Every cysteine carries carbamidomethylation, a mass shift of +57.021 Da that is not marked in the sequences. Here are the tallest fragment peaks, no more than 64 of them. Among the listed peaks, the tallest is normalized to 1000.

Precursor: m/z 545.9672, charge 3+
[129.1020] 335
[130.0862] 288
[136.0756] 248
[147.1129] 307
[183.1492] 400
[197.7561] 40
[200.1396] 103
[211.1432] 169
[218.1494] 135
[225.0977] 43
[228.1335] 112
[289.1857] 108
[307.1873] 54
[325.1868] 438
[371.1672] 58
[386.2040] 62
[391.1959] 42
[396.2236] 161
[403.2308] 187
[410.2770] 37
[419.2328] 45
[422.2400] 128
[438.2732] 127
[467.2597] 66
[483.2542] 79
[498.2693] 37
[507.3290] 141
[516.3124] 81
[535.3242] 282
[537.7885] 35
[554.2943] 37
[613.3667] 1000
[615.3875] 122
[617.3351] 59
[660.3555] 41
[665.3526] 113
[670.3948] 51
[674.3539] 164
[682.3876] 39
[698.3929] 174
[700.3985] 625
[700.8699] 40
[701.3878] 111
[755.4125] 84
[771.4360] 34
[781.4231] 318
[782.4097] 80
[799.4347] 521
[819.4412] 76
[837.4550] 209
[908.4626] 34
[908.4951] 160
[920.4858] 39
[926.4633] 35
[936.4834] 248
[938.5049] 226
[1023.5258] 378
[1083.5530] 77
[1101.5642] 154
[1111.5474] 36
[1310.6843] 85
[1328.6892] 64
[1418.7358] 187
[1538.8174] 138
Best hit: PPINLYTHSPINAAK
Certainty: 98%
Mass error: +1.1 ppm
Matched intensity: 92%
Backbone bonds with an ion: 13 of 14
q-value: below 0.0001
Organism: Sordaria macrospora
Measured neutral mass: 1634.880 Da
Peak identities:
y1-H2O 129.1020
y1-NH3 130.0862
immonium Y 136.0756
y1 147.1129
PI-CO internal 183.1492
y2-H2O 200.1396
PI internal 211.1432
y2 218.1494
HS internal 225.0977
IN internal 228.1335
y3 289.1857
y6++ 307.1873
PIN internal 325.1868
y4-NH3 386.2040
NLY internal 391.1959
PINA internal 396.2236
y4 403.2308
y8++ 419.2328
b4 422.2400
PINL internal 438.2732
PINAA internal 467.2597
a5 507.3290
y5 516.3124
b5 535.3242
y6 613.3667
b11++ 617.3351
b12-H2O++ 665.3526
a6 670.3948
b12++ 674.3539
y7-H2O 682.3876
b6 698.3929
y7 700.3985
b13-H2O++ 700.8699
a7 771.4360
b7-H2O 781.4231
b7-NH3 782.4097
b7 799.4347
y8-H2O 819.4412
y8 837.4550
a8 908.4951
y9-H2O 920.4858
b8 936.4834
y9 938.5049
b9 1023.5258
y10-H2O 1083.5530
y10 1101.5642
y12-H2O 1310.6843
y12 1328.6892
b13 1418.7358
y14 1538.8174

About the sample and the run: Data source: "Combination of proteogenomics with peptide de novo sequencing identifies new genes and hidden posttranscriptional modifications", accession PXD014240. Sample origin: Sordaria macrospora. Sample conditions: strain: R19027 (wild type); genotype: wild type; genome: PRJNA391581; material: mycelium; time: 7 days; medium: BMM liquid medium; method: trypsin digestion, pH 8. Cleavage enzyme: trypsin.